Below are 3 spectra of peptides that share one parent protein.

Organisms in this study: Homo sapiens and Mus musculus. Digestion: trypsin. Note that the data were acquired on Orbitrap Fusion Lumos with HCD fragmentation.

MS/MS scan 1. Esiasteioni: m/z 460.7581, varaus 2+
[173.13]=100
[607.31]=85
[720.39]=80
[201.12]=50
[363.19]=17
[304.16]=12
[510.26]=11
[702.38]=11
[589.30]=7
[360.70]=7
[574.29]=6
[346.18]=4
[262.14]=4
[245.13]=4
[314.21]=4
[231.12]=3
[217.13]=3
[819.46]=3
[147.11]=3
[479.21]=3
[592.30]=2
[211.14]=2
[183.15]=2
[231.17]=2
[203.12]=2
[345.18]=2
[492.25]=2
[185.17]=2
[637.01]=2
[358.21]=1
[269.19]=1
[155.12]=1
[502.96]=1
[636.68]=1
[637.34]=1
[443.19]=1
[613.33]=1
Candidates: {"TVLPFTDK": "secure, 99%"}
Ion assignments: 147.11 y1, 173.13 a2, 183.15 LP-CO internal, 201.12 b2, 211.14 LP internal, 217.13 PF-CO internal, 245.13 PF internal, 262.14 y2, 304.16 y5²⁺, 314.21 b3, 345.18 y3-H2O, 346.18 PFT internal, 358.21 LPF internal, 360.70 y6²⁺, 363.19 y3, 492.25 y4-H2O, 510.26 y4, 589.30 y5-H2O, 607.31 y5, 702.38 y6-H2O, 720.39 y6, 819.46 y7

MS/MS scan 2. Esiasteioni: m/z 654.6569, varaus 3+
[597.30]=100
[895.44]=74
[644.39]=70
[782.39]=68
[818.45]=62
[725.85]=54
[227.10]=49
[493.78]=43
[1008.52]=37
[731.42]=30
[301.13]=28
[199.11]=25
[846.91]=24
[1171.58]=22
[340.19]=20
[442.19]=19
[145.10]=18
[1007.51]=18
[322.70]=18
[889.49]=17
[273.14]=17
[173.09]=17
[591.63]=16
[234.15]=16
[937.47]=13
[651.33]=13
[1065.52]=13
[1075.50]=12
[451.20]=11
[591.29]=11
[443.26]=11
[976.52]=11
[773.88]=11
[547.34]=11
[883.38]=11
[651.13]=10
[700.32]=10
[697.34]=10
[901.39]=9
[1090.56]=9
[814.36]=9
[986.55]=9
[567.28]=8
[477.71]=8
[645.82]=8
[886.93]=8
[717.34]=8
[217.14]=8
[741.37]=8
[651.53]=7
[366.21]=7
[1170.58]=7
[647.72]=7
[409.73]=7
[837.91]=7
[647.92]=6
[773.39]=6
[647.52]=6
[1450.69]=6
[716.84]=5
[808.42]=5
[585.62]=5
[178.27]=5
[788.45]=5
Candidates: {"ATPELGSSENSASSPPRFK": "secure, 99%"}
Ion assignments: 145.10 a2, 173.09 b2, 199.11 TP internal, 227.10 PE internal, 322.70 y5²⁺, 340.19 PEL internal, 366.21 y6²⁺, 409.73 y7²⁺, 547.34 y4, 597.30 y17³⁺, 644.39 y5, 697.34 y13²⁺, 716.84 y14-H2O²⁺, 717.34 y14-NH3²⁺, 725.85 y14²⁺, 731.42 y6, 773.39 y15-H2O²⁺, 773.88 y15-NH3²⁺, 782.39 y15²⁺, 818.45 y7, 837.91 y16-H2O²⁺, 846.91 y16²⁺, 886.93 y17-NH3²⁺, 889.49 y8, 895.44 y17²⁺, 976.52 y9, 1090.56 y10, 1450.69 y14

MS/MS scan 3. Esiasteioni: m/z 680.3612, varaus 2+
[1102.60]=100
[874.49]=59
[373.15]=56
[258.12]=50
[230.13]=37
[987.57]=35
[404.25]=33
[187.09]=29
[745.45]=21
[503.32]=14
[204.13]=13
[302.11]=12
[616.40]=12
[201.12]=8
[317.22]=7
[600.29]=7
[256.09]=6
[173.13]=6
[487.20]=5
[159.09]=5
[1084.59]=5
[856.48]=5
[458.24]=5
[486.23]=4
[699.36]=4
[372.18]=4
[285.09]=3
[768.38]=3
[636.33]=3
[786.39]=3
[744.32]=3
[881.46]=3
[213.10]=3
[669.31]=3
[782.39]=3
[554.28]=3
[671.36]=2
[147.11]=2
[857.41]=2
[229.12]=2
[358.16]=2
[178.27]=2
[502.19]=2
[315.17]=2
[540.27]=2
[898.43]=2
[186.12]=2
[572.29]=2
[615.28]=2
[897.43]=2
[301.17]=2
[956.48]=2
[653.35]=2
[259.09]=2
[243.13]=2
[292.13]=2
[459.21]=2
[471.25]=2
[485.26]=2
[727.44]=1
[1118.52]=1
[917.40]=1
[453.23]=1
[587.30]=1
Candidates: {"AWDIEELVSLGK": "secure, 99%"}
Ion assignments: 147.11 y1, 159.09 imm. W, 173.13 SL-CO internal, 186.12 y2-H2O, 201.12 SL internal, 204.13 y2, 229.12 DI internal, 230.13 a2, 243.13 IE internal, 258.12 b2, 259.09 EE internal, 302.11 WD internal, 317.22 y3, 358.16 DIE internal, 372.18 IEE internal, 373.15 b3, 404.25 y4, 458.24 a4, 471.25 EELV internal, 485.26 IEEL internal, 486.23 b4, 487.20 DIEE internal, 503.32 y5, 615.28 b5, 616.40 y6, 636.33 y11-NH3²⁺, 671.36 prec-H2O²⁺, 727.44 y7-H2O, 744.32 b6, 745.45 y7, 856.48 y8-H2O, 857.41 b7, 874.49 y8, 956.48 b8, 987.57 y9, 1084.59 y10-H2O, 1102.60 y10

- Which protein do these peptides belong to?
  Fanconi anemia group J protein (BRIP1, Q9BX63, Homo sapiens).

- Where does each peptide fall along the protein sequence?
  AWDIEELVSLGK (334-345), ATPELGSSENSASSPPRFK (1019-1037), TVLPFTDK (1045-1052).

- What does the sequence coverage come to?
  3% (39 of 1249 residues).